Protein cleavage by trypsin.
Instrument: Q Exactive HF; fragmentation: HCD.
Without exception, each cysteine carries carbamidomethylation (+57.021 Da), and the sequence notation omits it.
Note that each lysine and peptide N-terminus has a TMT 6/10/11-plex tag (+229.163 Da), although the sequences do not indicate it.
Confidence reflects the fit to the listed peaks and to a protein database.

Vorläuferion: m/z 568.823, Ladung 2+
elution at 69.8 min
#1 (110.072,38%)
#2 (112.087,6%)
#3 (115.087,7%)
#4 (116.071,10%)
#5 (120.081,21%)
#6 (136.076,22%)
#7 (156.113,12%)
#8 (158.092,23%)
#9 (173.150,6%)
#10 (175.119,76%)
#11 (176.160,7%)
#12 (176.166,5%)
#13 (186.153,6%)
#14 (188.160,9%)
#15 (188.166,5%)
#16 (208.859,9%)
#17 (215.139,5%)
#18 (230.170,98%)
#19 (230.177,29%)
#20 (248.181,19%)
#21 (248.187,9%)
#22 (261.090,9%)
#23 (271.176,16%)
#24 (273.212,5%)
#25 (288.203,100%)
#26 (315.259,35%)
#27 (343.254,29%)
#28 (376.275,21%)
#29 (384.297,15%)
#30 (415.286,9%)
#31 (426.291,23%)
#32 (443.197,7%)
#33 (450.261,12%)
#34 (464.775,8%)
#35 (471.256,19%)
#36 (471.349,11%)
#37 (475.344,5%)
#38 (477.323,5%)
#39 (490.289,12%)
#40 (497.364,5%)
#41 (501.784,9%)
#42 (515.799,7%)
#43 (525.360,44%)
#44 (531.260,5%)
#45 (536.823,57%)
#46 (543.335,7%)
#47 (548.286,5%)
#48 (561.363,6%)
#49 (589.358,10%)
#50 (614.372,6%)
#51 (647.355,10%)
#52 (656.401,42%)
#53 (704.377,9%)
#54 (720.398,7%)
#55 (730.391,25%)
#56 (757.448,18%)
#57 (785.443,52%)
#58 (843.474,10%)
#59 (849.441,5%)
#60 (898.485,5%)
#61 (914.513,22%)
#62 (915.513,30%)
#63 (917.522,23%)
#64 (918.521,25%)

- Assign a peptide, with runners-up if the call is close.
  {"LM[+15.9949]VMEIR": "very high, 99%"}

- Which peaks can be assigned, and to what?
  - 175.12: y1
- 288.20: y2
- 548.29: y4
- 647.36: y5
- 343.25: b1
- 490.29: b2
- 589.36: b3
- 720.40: b4
- 849.44: b5
- 158.09: y1-17
- 271.18: y2-17
- 531.26: y4-17
- 730.39: y6-64
- 426.29: b2-64
- 525.36: b3-64
- 656.40: b4-64
- 785.44: b5-64
- 315.26: a1
- 561.36: a3
- 536.82: precursor-64(2+)
- 112.09: immonium R-17
- 230.17: intact tag